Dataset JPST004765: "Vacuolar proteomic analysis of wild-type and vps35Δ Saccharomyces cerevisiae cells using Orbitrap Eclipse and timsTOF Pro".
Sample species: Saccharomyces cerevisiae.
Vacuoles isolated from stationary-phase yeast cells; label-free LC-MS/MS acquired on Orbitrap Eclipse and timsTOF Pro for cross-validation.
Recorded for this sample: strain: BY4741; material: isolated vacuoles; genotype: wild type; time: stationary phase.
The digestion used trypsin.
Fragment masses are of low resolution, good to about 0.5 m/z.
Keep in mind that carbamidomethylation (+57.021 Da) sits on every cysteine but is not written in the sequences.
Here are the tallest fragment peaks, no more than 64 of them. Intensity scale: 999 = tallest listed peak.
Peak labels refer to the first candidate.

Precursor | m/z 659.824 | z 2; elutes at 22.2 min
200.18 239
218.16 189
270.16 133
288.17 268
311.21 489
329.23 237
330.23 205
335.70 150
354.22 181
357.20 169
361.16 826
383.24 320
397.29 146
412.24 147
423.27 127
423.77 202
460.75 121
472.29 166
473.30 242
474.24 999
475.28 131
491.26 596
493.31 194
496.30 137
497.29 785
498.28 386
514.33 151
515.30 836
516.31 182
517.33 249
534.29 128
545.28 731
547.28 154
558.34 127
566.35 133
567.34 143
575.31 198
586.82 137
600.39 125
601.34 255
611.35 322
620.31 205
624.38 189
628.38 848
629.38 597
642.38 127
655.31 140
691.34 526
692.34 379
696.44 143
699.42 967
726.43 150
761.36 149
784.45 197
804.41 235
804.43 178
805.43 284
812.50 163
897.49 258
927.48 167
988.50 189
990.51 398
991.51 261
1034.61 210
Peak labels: 218.16 y2 +AQ, 491.26 y4 +CI, 620.31 y5 +E, 691.34 y6 +A, 804.41 y7 +I, 990.51 y8 +W, 329.23 b3 +NIT, 515.30 b4 +W, 628.38 b5 +I, 699.42 b6 +A, 988.50 b8 +EC, 473.30 y4-18, 474.24 y4-17, 311.21 b3-18, 497.29 b4-18, 611.35 b5-17, 600.39 a5, 200.18 a2 or y2-18, 475.28 y4-17 M+1, 516.31 b4 M+1, 991.51 y8 M+1
Assignment: NITWIAECIAQ (confident)
Mods: only the fixed ones; Elemental formula: C58H91N15O18S; Theoretical neutral mass: 1317.6387 Da; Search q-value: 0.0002; Protein: V-type proton ATPase subunit d (VMA6, P32366); Species: Saccharomyces cerevisiae